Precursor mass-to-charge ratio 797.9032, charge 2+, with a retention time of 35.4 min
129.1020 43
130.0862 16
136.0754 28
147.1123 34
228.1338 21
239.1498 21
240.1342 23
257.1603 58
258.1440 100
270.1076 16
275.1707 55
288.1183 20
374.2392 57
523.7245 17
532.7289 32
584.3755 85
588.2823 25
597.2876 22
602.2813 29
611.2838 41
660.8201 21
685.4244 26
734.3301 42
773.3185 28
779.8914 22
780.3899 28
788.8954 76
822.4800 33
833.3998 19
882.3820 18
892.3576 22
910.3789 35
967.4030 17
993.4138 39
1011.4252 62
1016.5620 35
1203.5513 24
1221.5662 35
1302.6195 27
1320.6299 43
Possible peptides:
1. EGTYQGHHTPIVQK (very high, 99%)
PTMs: none | Calculated mass: 1593.7900 Da | Measured neutral mass: 1593.792 Da | Order not fixed by the main ion series: E1-T3, Y4-Q5, G6-H7, P10-I11
Ion assignments: 258.1440 (y2-NH3); 584.3755 (y5); 788.8954 (p-H2O 2+); 1011.4252 (b9); 257.1603 (y2-H2O); 374.2392 (y3); 275.1707 (y2); 129.1020 (y1-H2O); 1320.6299 (b12); 611.2838 (b11 2+); 993.4138 (b9-H2O); 910.3789 (b8); 1016.5620 (y9); 1221.5662 (b11); 147.1123 (y1); 822.4800 (y7); 602.2813 (b11-H2O 2+); 773.3185 (b7); 136.0754 (imm Y); 1302.6195 (b12-H2O); 685.4244 (y6); 1203.5513 (b11-H2O); 660.8201 (b12 2+); 228.1338 (internal-VQ); 288.1183 (b3); 882.3820 (a8); 130.0862 (y1-NH3); 270.1076 (b3-H2O)

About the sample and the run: Sample organism: Mus musculus. Experimental condition: genotype: wild type. Peptides were produced with trypsin as the protease. Mass spectrometer Q Exactive Plus, fragmentation HCD.